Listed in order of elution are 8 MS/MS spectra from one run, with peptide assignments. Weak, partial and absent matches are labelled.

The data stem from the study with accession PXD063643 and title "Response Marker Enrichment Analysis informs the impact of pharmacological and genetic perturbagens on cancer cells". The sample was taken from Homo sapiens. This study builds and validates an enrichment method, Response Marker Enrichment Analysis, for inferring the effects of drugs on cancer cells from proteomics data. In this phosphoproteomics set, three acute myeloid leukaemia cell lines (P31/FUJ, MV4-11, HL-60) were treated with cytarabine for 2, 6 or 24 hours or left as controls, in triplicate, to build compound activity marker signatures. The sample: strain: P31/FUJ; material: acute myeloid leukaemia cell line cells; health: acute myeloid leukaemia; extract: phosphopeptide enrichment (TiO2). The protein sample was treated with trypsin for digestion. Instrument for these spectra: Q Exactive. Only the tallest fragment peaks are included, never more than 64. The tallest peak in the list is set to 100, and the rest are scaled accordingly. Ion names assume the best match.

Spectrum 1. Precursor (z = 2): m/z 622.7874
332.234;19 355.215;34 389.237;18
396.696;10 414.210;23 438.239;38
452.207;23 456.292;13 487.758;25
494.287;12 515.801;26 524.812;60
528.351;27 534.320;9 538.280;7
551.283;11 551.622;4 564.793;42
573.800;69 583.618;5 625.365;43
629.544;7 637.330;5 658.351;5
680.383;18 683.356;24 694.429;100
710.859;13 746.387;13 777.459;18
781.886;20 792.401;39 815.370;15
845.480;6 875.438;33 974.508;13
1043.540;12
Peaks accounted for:
332.234,y3+
487.758,y9-H3PO4++
528.351,y5+
538.280,y10-H3PO4++
573.800,precursor-H3PO4++
694.429,y7-H3PO4+
792.401,y7+
815.370,b8-H3PO4+
875.438,y8-H3PO4+
974.508,y9-H3PO4+
Shortlist:
1) ATVT[+79.9663]PS[+79.9663]PVKGK, 0.99
Modified residues: phosphorylation on T4 and phosphorylation on S6

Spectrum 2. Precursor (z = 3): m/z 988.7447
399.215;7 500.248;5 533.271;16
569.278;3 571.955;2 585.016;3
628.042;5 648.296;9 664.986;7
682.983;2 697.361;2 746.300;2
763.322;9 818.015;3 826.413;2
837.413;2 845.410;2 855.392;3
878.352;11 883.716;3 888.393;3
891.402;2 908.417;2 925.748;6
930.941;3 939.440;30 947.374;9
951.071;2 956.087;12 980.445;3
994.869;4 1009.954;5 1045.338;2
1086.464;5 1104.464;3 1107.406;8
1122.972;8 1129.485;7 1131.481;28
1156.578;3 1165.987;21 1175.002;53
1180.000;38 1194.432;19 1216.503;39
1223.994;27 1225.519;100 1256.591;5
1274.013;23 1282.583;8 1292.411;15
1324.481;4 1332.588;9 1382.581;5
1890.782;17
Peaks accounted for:
500.248,b5-H2O+
533.271,y5+
648.296,y6+
746.300,y7-NH3+
763.322,y7+
878.352,y8+
947.374,y9-H3PO4+
956.087,precursor-H3PO4+++
994.869,y17++
1009.954,y18-H3PO4++
1045.338,y9+
1107.406,y10-H3PO4+
1131.481,y21-H3PO4++
1175.002,y22-H3PO4++
1194.432,y11-H3PO4+
1216.503,b22++
1223.994,y22++
1225.519,y23-H3PO4++
1292.411,y11+
1332.588,y25-H3PO4++
1890.782,y17-H3PO4+
Shortlist:
1) MATLTSGGEKPNKDLESC[+57.0215]S[+79.9663]DDDNQGSK, 0.95
Modified residues: carbamidomethylation on C18 and phosphorylation on S19

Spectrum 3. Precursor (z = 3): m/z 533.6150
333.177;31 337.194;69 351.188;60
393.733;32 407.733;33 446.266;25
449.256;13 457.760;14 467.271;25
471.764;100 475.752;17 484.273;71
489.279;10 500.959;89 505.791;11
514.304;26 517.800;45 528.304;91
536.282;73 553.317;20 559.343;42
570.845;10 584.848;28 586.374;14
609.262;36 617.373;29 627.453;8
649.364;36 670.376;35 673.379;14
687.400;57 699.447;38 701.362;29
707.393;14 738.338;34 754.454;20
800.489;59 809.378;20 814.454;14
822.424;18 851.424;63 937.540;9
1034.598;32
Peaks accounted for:
333.177,y3+
351.188,b7-H3PO4++
407.733,b8-H3PO4++
446.266,y4+
467.271,b5-H3PO4+
471.764,b9-H3PO4++
484.273,internal QLIE
500.959,precursor-H3PO4+++
517.800,y9++
528.304,b10-H3PO4++
553.317,y10++
559.343,y5+
584.848,b11-H3PO4++
617.373,y11++
649.364,b12-H3PO4++
670.376,y6-NH3+
687.400,y6+
701.362,b7-H3PO4+
800.489,y7+
814.454,b8-H3PO4+
937.540,y8+
1034.598,y9+
Shortlist:
1) S[+79.9663]PTKAPHLQLIEGK, 0.98
Modified residues: phosphorylation on S1

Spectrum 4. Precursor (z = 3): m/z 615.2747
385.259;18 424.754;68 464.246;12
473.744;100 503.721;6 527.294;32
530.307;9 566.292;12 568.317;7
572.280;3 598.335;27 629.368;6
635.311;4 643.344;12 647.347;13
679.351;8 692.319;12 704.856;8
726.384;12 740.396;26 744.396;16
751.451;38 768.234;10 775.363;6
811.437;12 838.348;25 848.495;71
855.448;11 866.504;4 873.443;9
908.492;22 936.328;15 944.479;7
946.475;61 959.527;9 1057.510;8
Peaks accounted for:
527.294,y5+
598.335,y6+
740.396,y8+
768.234,b7+
811.437,y9+
838.348,b9-H3PO4+
908.492,y10+
936.328,b9+
Shortlist:
1) S[+79.9663]PS[+79.9663]PAPAPAPAAAAGPPTR, 0.90
Modified residues: phosphorylation on S1 and phosphorylation on S3

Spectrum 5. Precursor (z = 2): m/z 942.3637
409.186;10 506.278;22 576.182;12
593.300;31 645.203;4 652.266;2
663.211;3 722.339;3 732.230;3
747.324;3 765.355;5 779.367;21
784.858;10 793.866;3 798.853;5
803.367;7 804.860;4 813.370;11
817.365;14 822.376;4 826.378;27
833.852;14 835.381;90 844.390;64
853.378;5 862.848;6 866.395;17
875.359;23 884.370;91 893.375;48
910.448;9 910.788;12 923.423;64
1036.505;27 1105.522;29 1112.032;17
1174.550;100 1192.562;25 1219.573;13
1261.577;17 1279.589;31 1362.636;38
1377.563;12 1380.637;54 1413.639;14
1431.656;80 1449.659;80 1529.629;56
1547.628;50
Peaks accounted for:
409.186,b4-H3PO4+
506.278,y4+
576.182,b5-H2O+
593.300,y5+
663.211,b6-H2O+
722.339,y6+
779.367,y7+
866.395,y8+
893.375,precursor-H3PO4++
923.423,y9+
1036.505,y10+
1105.522,y11-H3PO4+
1192.562,y12-H3PO4+
1279.589,y13-H3PO4+
1377.563,y13+
1380.637,y14-H3PO4+
1547.628,y15-H3PO4+
Shortlist:
1) THS[+79.9663]TSSS[+79.9663]LGSGESPFSR, 0.55
2) T[+79.9663]HSTSSS[+79.9663]LGSGESPFSR, 0.25
3) THS[+79.9663]TSS[+79.9663]SLGSGESPFSR, 0.05

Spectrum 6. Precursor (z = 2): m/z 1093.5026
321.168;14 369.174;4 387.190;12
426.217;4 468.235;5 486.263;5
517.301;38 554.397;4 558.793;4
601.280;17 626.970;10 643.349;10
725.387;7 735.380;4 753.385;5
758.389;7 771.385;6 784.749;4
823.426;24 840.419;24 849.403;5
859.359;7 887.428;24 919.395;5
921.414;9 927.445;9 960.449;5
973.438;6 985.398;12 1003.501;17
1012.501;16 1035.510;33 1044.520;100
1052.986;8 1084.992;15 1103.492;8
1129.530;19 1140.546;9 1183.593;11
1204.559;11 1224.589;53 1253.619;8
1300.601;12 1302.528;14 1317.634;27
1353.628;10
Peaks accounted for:
369.174,b3-H2O+
387.190,b3+
486.263,b4+
517.301,y5+
601.280,b5+
643.349,y7-H3PO4+
753.385,b7-H2O+
771.385,b7+
887.428,y9-H3PO4+
921.414,y9-CH4SO+
985.398,y9+
1044.520,precursor-H3PO4++
1084.992,precursor-NH3++
1103.492,y11-H3PO4+
1183.593,b11-H2O+
1204.559,y12-H3PO4+
1302.528,y12+
1317.634,y13-H3PO4+
Shortlist:
1) EKEVDGLLTSEPM[+15.9949]GS[+79.9663]PVSSK, 0.90
Modified residues: oxidation on M13 and phosphorylation on S15

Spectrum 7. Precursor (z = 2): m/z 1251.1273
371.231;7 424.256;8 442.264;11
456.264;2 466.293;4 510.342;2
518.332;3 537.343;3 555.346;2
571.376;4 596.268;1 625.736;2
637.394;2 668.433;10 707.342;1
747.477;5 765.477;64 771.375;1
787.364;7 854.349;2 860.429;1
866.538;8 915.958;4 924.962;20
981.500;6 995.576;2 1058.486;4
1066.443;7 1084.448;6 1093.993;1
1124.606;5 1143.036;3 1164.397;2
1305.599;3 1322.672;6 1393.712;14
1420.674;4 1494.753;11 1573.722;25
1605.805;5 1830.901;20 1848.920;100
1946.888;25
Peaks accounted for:
371.231,b4+
424.256,b5-H2O+
442.264,b5+
518.332,internal PPPLL
537.343,b6-H2O+
555.346,b6+
571.376,y5+
668.433,y6+
747.477,y7-H2O+
765.477,y7+
866.538,y8+
924.962,y17-H3PO4++
981.500,y18-H3PO4++
995.576,y9+
1124.606,y10+
1322.672,y12-H3PO4+
1393.712,y13-H3PO4+
1420.674,y12+
1494.753,y14-H3PO4+
1848.920,y17-H3PO4+
1946.888,y17+
Shortlist:
1) ASLVALPEQTAS[+79.9663]EEETPPPLLTK, 0.98
Modified residues: phosphorylation on S12

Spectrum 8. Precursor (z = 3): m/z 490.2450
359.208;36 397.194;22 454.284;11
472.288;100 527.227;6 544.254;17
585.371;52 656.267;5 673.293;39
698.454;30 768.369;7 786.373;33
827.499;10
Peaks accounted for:
359.208,y3+
472.288,y4+
544.254,b6-H3PO4+
585.371,y5+
673.293,b7-H3PO4+
698.454,y6+
786.373,b8-H3PO4+
827.499,y7+
Shortlist:
1) AS[+79.9663]GQAFELILSPR, 0.90
Modified residues: phosphorylation on S2